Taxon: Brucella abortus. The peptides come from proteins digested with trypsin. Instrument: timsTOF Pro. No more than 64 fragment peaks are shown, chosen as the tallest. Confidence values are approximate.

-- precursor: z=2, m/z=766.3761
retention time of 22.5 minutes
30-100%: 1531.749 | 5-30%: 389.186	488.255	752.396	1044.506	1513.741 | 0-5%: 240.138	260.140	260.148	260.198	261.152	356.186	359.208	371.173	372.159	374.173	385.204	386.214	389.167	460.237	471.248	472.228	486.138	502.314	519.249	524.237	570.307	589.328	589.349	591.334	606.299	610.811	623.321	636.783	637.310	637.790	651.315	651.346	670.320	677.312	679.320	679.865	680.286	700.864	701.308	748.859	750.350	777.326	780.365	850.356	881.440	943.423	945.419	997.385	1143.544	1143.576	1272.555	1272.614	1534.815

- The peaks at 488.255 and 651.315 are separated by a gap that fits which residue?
  Peak-to-peak difference 163.060; matches tyrosine (Y), residue mass 163.063.

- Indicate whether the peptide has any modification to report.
  Negative.

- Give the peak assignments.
  b2	260.140
y2	260.198
b3-H2O	371.173
b3-NH3	372.159
b3	389.186
b4	488.255
y5	589.328
a5	623.321
b10²⁺	636.783
b5	651.315
y11²⁺	700.864
y6	752.396
b6	780.365
y7	881.440
b7	943.423
y8	1044.506
y9	1143.576
b10	1272.555
y10	1272.614
precursor	1531.749

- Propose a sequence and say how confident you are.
  MKEVYEYSNQLK (99%)

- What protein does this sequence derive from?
  2-isopropylmalate synthase (leuA, Q57BV2), residues 325 to 336.

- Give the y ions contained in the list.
  y2, y5, y6, y7, y8, y9, y10 and y11.